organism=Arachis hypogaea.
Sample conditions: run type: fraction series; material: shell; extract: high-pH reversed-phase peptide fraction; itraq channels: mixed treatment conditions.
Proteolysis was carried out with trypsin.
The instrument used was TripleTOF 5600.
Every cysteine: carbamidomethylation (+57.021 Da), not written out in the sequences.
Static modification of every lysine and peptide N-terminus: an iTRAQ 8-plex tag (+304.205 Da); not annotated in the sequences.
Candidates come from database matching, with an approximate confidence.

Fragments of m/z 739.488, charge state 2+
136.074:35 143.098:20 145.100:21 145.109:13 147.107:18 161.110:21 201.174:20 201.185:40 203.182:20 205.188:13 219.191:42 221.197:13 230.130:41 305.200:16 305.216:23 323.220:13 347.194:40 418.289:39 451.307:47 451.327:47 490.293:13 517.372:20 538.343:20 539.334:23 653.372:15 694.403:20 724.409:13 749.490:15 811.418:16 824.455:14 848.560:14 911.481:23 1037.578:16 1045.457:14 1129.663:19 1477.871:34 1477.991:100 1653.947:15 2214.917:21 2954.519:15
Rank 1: LVLVGAVAK
Confidence: 0.90
Modified residues: only the fixed ones | Chemical formula: C55[13C]14H124N16[15N]2O16 | Theoretical neutral mass: 1476.9853 Da | Matched intensity: 12% | Bond coverage: 4 of 8 | Organism: Arachis hypogaea
Ions assigned: whole tag = 305.216 | y1 = 451.327 | b2 = 517.372 | y5 = 749.490 | y6 = 848.560